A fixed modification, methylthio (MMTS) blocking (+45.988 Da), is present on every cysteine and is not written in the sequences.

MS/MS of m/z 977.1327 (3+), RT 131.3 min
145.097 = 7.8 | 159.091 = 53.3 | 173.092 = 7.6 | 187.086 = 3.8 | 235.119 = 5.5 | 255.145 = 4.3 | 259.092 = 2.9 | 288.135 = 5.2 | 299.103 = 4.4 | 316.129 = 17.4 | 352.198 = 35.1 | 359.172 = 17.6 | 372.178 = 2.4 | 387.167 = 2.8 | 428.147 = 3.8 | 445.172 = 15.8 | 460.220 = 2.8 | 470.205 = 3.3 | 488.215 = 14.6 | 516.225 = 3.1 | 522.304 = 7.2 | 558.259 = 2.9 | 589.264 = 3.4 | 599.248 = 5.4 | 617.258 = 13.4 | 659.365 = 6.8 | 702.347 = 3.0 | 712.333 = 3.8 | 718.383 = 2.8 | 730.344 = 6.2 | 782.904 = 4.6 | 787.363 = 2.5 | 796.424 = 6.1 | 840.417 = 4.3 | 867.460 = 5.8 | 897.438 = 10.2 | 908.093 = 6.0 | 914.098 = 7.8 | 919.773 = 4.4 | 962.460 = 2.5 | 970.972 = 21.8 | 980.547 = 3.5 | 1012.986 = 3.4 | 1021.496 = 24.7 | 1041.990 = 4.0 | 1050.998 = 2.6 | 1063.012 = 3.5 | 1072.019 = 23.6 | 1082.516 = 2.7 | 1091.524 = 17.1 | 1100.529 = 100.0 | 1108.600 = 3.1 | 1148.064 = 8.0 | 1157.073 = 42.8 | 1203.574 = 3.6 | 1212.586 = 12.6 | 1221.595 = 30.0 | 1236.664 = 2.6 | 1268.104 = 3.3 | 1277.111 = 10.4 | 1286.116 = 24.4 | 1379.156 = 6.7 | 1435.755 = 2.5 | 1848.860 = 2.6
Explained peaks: y2 +HV at 255.145 | y3 +P at 352.198 | y5 +GL at 522.304 | y6 +H at 659.365 | y7 +H at 796.424 | y8 +A at 867.460 | y9 +L at 980.547 | y10 +Q at 1108.600 | y11 +Q at 1236.664 | y13 +AQ at 1435.755 | y13^2 at 718.383 | y14^2 +E at 782.904 | y15^2 +D at 840.417 | y16^2 +N at 897.438 | y17^2 +F at 970.972 | y18^2 +T at 1021.496 | y19^2 +T at 1072.019 | y20^2 +G at 1100.529 | y21^2 +L at 1157.073 | y22^2 +Q[Deamidated] at 1221.595 | y23^2 +E at 1286.116 | y24^2 +W at 1379.156 | y24^3 at 919.773 | b2 +TA at 173.092 | b3 +W at 359.172 | b4 +E at 488.215 | b5 +Q[Deamidated] at 617.258 | b6 +L at 730.344 | b7 +G at 787.363 | y17-NH3^2 at 962.460 | y18-NH3^2 at 1012.986 | y19-H2O^2 at 1063.012 | y20-H2O^2 at 1091.524 | y21-H2O^2 at 1148.064 | y22-H2O^2 at 1212.586 | y23-H2O^2 at 1277.111 | b4-H2O at 470.205 | b5-H2O at 599.248 | b6-H2O at 712.333 | a2 at 145.097 | a4 at 460.220 | a5 at 589.264 | a6 at 702.347 | internal-PH at 235.119 | internal-EQ[Deamidated] at 259.092 | internal-WE-CO at 288.135 | internal-WE at 316.129 | internal-EQ[Deamidated]L at 372.178 | internal-AWE at 387.167 | internal-WEQ[Deamidated] at 445.172 | internal-WEQ[Deamidated]L at 558.259 | W immonium at 159.091
Likeliest peptide: TAWEQ[Deamidated]LGTTFNDEAQQQLAHHGLPHV
Est. probability: 0.99
Close rivals: none found
Modified residues: deamidation on Q5
Molecular formula: C129H189N37O42
Monoisotopic mass: 2928.3791 Da
Precursor mass error: -1.0 ppm
Explained intensity: 93%
Measured neutral mass: 2928.376 Da

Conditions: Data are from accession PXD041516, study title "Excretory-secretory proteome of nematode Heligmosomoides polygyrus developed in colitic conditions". The sample was sourced from Heligmosomoides polygyrus bakeri. L4 larvae collected 6 days post infection, cultured in vitro by sex; excretory-secretory proteins trypsin digested; LC-MS/MS on LTQ Orbitrap Elite (HCD); Mascot search against NCBInr Nematoda. Sample details: material: excretory-secretory products; time: L4 stage (6 days post infection). Cleavage enzyme: trypsin. Mass spectrometer used: LTQ Orbitrap Elite.